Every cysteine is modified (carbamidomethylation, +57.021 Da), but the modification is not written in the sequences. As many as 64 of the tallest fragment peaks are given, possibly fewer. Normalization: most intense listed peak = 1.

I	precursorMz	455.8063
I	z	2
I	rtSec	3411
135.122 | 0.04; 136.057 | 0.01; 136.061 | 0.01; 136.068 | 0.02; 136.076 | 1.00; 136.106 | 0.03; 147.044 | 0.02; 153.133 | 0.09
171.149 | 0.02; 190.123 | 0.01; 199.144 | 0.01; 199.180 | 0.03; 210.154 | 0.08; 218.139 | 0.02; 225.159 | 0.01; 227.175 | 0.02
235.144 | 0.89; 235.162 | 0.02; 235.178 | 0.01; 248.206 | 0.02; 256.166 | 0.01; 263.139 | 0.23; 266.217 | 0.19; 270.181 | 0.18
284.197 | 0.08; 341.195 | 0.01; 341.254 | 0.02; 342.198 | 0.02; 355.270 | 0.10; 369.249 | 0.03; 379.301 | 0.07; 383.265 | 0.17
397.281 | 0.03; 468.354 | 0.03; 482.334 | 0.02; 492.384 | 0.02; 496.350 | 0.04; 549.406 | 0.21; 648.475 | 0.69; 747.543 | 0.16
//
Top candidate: YVVGLIIK(+6.02) - 99%
Mods: a heavy SILAC label on K8 | Theoretical neutral mass: 909.5995 Da | Error: -1.6 ppm | Intensity explained: 91% | Cleavages seen: 7 of 7 | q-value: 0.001 | From protein: Exportin-1 (XPO1, O14980) | Neutral mass: 909.598 Da | Stretches of unproven order: none
What each peak is:
  136.08 Y immonium
  235.14 a2
  648.48 y6
  263.14 b2
  549.41 y5
  266.22 y2
  270.18 internal VGL
  383.27 internal VGLI
  747.54 y7
  153.13 y1
  284.20 internal GLI
  379.30 y3
  135.12 y1-H2O
  369.25 internal VVGL
  397.28 internal GLII
  136.11 y1-NH3
  199.18 internal LI-CO
  492.38 y4
  171.15 internal VV-CO
  227.18 internal LI
  248.21 y2-H2O
  256.17 internal VVG
  199.14 internal VV

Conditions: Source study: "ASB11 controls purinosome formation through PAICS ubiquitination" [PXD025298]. The sample derives from Homo sapiens. SILAC-labelled (Arg10/Lys6 vs light) human kidney cells treated with 1 mM MG132 for 16 h; urea lysis, Lys-C/trypsin digestion, anti-K-ε-GG ubiquitin remnant enrichment, nanoLC-MS/MS on Orbitrap Elite. Sample conditions: material: kidney cells; treatment: proteasome inhibitor MG132; dose: 1 mM; time: 16 hours; medium: SILAC DMEM with 10% dialyzed fetal bovine serum; extract: K-ε-GG ubiquitin remnant peptide enrichment; method: SILAC (heavy Arg10/Lys6 vs light), Orbitrap Elite; silac mix: ASB11 overexpression (heavy) vs empty vector (light). Proteolysis was carried out with trypsin. MS2 fragmentation method: HCD.